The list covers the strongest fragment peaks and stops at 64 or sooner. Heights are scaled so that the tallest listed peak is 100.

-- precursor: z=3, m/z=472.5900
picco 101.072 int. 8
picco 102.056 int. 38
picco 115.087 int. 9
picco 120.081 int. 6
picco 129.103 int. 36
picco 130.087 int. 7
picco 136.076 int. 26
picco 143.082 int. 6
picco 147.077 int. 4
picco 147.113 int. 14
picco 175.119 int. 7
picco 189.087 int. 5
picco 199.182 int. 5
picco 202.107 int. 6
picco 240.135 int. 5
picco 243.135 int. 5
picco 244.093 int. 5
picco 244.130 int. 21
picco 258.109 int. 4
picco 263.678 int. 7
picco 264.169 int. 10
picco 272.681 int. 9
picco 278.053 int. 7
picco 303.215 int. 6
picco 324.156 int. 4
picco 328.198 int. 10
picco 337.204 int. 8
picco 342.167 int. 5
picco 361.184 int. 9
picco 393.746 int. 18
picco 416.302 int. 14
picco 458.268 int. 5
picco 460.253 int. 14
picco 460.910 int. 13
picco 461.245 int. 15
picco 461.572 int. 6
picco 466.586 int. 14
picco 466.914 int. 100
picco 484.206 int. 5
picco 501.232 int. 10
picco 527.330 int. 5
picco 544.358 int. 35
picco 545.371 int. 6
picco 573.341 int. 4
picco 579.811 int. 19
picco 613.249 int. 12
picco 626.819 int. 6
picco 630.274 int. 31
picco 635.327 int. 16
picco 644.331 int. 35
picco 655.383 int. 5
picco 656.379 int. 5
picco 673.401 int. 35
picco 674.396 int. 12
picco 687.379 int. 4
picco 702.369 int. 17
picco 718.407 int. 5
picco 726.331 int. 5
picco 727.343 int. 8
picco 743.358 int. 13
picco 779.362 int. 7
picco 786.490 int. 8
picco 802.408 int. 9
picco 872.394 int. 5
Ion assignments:
101.072	imm(Q)
102.056	imm(E)
129.103	y1-H2O
130.087	y1-NH3
147.113	y1
240.135	b2-H2O
243.135	int(EL)
244.093	int(EN)
258.109	int(EQ)
264.169	y4-NH3²⁺
272.681	y4²⁺
303.215	y2
328.198	y5-H2O²⁺
337.204	y5²⁺
393.746	y6²⁺
416.302	y3
458.268	y7²⁺
466.586	precursor-H2O³⁺
466.914	precursor-NH3³⁺
484.206	b4-NH3
501.232	b4
527.330	y4-NH3
544.358	y4
579.811	y9²⁺
613.249	b5-NH3
626.819	b10-NH3²⁺
630.274	b5
635.327	b10²⁺
644.331	y10²⁺
656.379	y5-NH3
673.401	y5
726.331	b6-NH3
743.358	b6
786.490	y6
872.394	b7
Candidate sequences: {"KENEELEQIRK": "almost certain"}
PTMs: none
Molecular formula: C59H102N18O22
Theoretical neutral mass: 1414.7416 Da
Precursor mass error: +4.6 ppm
Bonds covered: 9 of 10
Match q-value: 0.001
Source protein: Troponin T (tnt-2, Q7Z072)
Protein positions: 354-364
Taxon: Caenorhabditis elegans

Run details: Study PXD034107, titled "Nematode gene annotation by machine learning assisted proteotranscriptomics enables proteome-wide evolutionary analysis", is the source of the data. The biological material was derived from Caenorhabditis elegans. Sample details: fraction: gel slice 7. Protease: trypsin. Instrument used: Q Exactive. Fragmentation used: HCD.